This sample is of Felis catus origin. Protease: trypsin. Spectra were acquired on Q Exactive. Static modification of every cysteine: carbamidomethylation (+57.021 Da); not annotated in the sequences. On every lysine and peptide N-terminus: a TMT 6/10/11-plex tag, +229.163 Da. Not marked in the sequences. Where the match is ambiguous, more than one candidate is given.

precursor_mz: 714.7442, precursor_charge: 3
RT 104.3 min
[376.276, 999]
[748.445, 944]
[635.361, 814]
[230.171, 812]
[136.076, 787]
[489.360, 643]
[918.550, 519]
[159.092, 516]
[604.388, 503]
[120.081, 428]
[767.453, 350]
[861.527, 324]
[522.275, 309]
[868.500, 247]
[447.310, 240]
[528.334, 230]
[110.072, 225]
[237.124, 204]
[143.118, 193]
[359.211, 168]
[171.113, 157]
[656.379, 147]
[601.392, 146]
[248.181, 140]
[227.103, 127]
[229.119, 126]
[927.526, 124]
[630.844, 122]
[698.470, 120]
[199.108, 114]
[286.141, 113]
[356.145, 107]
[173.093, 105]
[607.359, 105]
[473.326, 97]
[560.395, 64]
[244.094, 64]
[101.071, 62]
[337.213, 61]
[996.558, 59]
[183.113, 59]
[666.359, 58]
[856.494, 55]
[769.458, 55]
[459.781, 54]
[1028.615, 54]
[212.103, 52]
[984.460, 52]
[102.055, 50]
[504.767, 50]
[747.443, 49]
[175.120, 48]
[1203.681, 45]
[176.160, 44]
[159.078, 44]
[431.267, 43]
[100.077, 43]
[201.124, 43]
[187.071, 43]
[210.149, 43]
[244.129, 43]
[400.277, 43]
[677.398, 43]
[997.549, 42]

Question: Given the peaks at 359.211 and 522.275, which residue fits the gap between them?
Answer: Gap 163.064: tyrosine (Y), residue mass 163.063.

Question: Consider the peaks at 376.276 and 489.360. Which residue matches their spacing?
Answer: The peaks are 113.084 apart, matching leucine or isoleucine (L/I) with residue mass 113.084.

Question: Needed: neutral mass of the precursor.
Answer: That works out to 2141.211 Da: (m/z − 1.00728) × 3.

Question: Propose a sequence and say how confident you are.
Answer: EYLILGLDGATYDLK (prob. 0.99)

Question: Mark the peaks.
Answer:
m/z 376.276: y1
m/z 489.360: y2
m/z 604.388: y3
m/z 767.453: y4
m/z 868.500: y5
m/z 996.558: y7
m/z 359.211: b1
m/z 522.275: b2
m/z 635.361: b3
m/z 748.445: b4
m/z 861.527: b5
m/z 918.550: b6
m/z 1203.681: b9
m/z 143.118: internal LG-CO
m/z 171.113: internal LG
m/z 173.093: internal AT
m/z 201.124: internal LD-CO
m/z 229.119: internal LD
m/z 244.094: internal DGA
m/z 286.141: internal GLD
m/z 102.055: E immonium
m/z 136.076: Y immonium
m/z 230.171: cleaved tag

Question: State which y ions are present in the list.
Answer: y1, y2, y3, y4, y5 and y7.

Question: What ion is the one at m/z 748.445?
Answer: That peak, m/z 748.445, is b4: the first 4 residues (EYLI), charge 1+.

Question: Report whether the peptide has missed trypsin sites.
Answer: No missed cleavages.